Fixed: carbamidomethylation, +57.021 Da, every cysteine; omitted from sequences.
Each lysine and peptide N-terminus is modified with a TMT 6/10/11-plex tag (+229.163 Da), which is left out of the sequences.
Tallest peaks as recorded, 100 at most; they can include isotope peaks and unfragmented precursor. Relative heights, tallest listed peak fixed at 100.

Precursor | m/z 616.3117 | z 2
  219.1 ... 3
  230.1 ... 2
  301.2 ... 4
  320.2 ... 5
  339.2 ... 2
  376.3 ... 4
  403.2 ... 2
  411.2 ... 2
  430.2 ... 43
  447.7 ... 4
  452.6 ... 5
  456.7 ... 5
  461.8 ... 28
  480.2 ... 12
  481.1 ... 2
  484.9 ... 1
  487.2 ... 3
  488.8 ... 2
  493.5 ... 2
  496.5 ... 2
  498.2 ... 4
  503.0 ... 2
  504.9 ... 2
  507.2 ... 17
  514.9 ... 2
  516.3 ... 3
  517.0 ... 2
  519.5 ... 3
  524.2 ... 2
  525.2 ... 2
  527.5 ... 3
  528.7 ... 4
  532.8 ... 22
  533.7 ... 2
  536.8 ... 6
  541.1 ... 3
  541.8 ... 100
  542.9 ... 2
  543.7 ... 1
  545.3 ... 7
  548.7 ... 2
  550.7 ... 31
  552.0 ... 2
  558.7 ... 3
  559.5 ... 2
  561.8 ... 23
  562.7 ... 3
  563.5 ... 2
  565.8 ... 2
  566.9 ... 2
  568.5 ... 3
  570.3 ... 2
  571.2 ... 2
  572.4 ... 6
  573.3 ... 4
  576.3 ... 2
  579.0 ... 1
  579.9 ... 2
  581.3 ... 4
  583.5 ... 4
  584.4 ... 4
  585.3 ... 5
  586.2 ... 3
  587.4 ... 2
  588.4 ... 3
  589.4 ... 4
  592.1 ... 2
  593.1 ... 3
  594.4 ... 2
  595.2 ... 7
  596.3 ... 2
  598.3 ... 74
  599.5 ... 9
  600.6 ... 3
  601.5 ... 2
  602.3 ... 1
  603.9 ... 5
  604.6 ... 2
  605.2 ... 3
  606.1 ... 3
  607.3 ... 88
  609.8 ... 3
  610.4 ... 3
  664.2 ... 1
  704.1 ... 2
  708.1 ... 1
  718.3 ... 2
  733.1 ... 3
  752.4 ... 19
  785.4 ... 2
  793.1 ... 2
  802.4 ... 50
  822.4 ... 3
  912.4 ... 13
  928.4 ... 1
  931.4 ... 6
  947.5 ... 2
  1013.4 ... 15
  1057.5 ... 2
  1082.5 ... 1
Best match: AEPPQCTSL
Est. probability: 99%
Formula: C49[13C]4H87N12[15N]O18S; Monoisotopic mass: 1230.6117 Da; Precursor error: -2.3 ppm; Measured neutral mass: 1230.609 Da; Specificity: one end was not made by the enzyme; Order not fixed by the main ion series: P3-Q5, S8-L9
Matched peaks: 219.1 -> y2, 301.2 -> b1, 320.2 -> y3, 430.2 -> b2, 480.2 -> y4, 481.1 -> y4 isotope, 607.3 -> p-H2O 2+, 752.4 -> b5, 802.4 -> y7, 912.4 -> b6, 931.4 -> y8, 1013.4 -> b7

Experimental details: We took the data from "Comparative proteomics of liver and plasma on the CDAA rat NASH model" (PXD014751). Sample origin: Rattus norvegicus. Recorded for this sample: strain: Han Wistar (RjHan:WI); time: 12 weeks on diet; diet: CDAA and CSAA animals mixed in one TMT plex. The proteins were cleaved with trypsin. Mass spectrometer: Orbitrap Fusion Lumos. Fragmentation method: CID. Fragments were measured at unit resolution, so match them within 0.5 m/z.